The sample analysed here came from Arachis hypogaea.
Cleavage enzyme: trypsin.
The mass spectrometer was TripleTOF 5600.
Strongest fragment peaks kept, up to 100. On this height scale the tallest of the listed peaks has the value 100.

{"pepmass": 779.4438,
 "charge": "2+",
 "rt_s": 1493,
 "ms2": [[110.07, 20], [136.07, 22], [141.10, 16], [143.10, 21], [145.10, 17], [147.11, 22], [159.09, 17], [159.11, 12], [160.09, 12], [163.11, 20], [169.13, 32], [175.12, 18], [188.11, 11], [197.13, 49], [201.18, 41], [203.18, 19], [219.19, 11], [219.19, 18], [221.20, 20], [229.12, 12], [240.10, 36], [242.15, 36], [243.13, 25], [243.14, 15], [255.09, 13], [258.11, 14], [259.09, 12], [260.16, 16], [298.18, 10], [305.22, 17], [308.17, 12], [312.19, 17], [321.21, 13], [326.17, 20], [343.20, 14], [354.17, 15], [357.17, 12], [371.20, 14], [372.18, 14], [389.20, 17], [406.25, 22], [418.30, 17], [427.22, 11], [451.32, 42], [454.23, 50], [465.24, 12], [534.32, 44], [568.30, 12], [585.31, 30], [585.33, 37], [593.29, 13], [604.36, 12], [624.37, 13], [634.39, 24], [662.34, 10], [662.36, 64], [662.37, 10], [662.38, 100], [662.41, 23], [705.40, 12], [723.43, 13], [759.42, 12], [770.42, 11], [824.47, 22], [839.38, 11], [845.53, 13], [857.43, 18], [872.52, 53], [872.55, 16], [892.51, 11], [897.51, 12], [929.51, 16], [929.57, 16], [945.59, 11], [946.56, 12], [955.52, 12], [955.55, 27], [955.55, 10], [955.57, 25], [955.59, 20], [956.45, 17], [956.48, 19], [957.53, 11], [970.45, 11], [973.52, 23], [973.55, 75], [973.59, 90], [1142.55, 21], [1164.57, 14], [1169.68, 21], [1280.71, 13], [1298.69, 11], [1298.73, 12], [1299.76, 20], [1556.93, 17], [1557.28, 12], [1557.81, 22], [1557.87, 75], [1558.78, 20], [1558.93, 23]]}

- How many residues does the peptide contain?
  It contains 11 residues.

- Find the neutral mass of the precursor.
  It is 1556.873 Da, since (m/z − 1.00728) × 2 gives that value.

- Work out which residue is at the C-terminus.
  Leucine or isoleucine (L/I).

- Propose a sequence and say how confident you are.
  [iTRAQ8plex]-TQQPLTPVEQL (99%)

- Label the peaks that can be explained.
  242.15 y2-H2O | 243.13 y2-NH3 | 260.16 y2 | 298.18 int TPV | 312.19 int PLT | 326.17 int PVE | 372.18 y3-NH3 | 389.20 y3 | 427.22 int TPVE | 454.23 int PVEQ | 534.32 b2 | 568.30 y5-NH3 | 585.33 y5 | 634.39 a3 | 662.38 b3 | 759.42 b4 | 770.42 parent-H2O(2+) | 872.52 b5 | 955.55 b6-H2O | 973.55 b6 | 1169.68 b8 | 1280.71 b9-H2O | 1298.73 b9 | 1557.87 parent